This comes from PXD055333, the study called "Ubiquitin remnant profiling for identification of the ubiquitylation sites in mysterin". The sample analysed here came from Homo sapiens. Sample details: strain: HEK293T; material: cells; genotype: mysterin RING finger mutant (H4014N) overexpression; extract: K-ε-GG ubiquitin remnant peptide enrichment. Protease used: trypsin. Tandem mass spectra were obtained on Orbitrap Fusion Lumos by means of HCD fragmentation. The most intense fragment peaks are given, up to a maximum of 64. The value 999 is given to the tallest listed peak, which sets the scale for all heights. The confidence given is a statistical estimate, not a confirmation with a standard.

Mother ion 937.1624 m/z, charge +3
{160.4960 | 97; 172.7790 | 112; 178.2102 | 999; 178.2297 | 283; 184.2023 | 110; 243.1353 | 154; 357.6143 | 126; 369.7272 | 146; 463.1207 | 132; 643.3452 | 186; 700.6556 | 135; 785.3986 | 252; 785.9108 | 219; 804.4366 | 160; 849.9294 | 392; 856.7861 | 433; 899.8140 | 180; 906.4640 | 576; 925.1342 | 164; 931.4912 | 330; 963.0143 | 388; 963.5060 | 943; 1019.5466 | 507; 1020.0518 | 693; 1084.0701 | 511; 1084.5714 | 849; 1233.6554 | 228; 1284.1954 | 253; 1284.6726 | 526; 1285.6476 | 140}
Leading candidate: LETGK[GG]EIIIEERPGQELTDVNGVR
Estimated confidence: 0.90
Elemental formula: C119H201N35O43; Calculated mass: 2808.4617 Da; Error: +1.3 ppm; Intensity explained: 57%; Bonds covered: 9 of 23; Source protein: Methylthioribose-1-phosphate isomerase (MRI1, Q9BV20); Residues: 289-312
Fragment matches: 243.1353: b2 | 643.3452: b5 | 785.3986: y14^2 | 849.9294: y15^2 | 906.4640: y16^2 | 931.4912: precursor-17^3 | 963.0143: y17^2 | 1019.5466: y18^2 | 1020.0518: y18^2 13C | 1084.0701: y19^2 | 1084.5714: y19^2 13C | 1233.6554: y21^2 | 1284.1954: y22^2 | 1284.6726: y12